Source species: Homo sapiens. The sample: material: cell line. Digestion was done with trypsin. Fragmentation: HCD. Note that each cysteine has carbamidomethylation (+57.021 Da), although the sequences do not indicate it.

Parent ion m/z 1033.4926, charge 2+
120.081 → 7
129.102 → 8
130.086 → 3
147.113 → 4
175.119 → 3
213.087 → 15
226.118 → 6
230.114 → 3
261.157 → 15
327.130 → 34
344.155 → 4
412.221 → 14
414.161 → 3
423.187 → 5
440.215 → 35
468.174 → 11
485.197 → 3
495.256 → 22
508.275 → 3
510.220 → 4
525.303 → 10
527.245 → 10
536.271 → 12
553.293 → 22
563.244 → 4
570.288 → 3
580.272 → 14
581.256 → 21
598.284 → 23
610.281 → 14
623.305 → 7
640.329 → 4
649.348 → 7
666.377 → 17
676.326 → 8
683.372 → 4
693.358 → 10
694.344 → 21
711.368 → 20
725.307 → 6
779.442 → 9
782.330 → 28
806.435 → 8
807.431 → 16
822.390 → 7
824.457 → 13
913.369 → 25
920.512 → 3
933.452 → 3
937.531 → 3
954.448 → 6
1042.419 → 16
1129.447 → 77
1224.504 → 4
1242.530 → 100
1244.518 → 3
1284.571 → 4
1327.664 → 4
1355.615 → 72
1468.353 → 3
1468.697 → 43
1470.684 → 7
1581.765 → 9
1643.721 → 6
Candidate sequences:
- ASPDNLLILSEMGDDSFNK (99%)
Precursor mass error: +1.6 ppm
Species: Homo sapiens
Residues whose order the peaks leave open: A1-S2, P3-N5, S16-F17
Ions assigned: y1+ (147.113), y2+ (261.157), y4+ (495.256), y5+ (610.281), y6+ (725.307), y7+ (782.330), y8+ (913.369), y9+ (1042.419), y10+ (1129.447), y11+ (1242.530), y12+ (1355.615), y13+ (1468.697), y14+ (1581.765), y17++ (954.448), b5+ (485.197), b6+ (598.284), b7+ (711.368), b8+ (824.457), b9+ (937.531), y1-H2O+ (129.102), y1-NH3+ (130.086), y11-H2O+ (1224.504), b5-NH3+ (468.174), b6-H2O+ (580.272), b6-NH3+ (581.256), b7-H2O+ (693.358), b7-NH3+ (694.344), b8-H2O+ (806.435), b8-NH3+ (807.431), b9-NH3+ (920.512), a6+ (570.288), a7+ (683.372), int PD (213.087), int PDN (327.130), int SPDN (414.161), int PDNL (440.215), int PDNLLI (666.377), immonium F (120.081)